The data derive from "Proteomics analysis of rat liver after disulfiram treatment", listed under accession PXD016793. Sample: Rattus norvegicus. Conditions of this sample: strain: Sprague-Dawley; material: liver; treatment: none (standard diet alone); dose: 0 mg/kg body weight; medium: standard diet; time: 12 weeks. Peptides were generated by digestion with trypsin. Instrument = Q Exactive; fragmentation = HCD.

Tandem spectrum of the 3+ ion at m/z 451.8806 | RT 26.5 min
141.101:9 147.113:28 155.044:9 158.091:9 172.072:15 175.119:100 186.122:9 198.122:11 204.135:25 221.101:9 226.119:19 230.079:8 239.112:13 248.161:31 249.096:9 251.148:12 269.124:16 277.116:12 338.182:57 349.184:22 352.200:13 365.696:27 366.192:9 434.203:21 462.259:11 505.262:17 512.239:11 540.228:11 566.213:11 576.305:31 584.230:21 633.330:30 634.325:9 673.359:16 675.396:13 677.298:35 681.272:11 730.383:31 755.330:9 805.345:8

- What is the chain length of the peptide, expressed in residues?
  Number of residues: 13.

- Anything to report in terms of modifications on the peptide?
  No reportable modification.

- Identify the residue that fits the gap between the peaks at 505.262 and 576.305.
  Observed difference: 71.043. Matching residue: alanine (A). Residue mass: 71.037.

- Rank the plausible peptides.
  SEHTEPPAAADTK (0.99)

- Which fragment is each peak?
  m/z 147.113: y1
m/z 248.161: y2
m/z 505.262: y5
m/z 566.213: b5-H2O
m/z 576.305: y6
m/z 584.230: b5
m/z 673.359: y7